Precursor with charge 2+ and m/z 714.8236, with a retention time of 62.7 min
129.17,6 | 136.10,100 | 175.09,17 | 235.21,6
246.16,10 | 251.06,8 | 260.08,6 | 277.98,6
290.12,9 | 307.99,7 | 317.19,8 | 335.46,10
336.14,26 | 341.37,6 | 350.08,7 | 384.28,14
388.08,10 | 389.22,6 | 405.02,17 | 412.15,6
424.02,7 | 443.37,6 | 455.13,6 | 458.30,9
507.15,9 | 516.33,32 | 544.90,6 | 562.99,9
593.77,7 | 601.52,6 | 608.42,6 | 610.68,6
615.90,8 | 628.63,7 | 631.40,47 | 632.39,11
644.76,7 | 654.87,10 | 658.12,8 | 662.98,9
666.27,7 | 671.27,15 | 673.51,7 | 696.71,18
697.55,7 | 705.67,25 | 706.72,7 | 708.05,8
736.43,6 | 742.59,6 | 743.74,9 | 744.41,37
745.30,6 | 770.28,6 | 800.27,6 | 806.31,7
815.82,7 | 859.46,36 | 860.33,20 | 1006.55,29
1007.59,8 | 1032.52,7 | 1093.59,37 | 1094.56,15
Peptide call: DGYSFDIDQAAAR, probability 0.99
Molecular formula: C61H89N17O23 | Intensity explained: 58% | Bond coverage: 9 of 12 | From protein: Proline--tRNA ligase (proS, A9W1L5) | Position in protein: 159-171 | Protein's organism: Methylorubrum extorquens
Ion assignments:
175.09,y1
246.16,y2
317.19,y3
516.33,y5
631.40,y6
744.41,y7
859.46,y8
1006.55,y9
1093.59,y10
336.14,b3
405.02,b4-H2O
705.67,precursor-H2O(2+)
136.10,immonium Y
632.39,y6 isotope
745.30,y7 isotope
860.33,y8 isotope
1007.59,y9 isotope
1094.56,y10 isotope

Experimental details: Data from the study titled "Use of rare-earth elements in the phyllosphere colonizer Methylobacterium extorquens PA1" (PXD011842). The sample under study is from Methylorubrum extorquens PA1. Experimental condition: strain: PA1; material: bacterial cells; setting: in planta (Arabidopsis thaliana phyllosphere). The enzyme used for digestion was trypsin. Tandem mass spectra were obtained on Orbitrap Fusion by means of HCD fragmentation. MS2 resolution: low (0.5 m/z tolerance).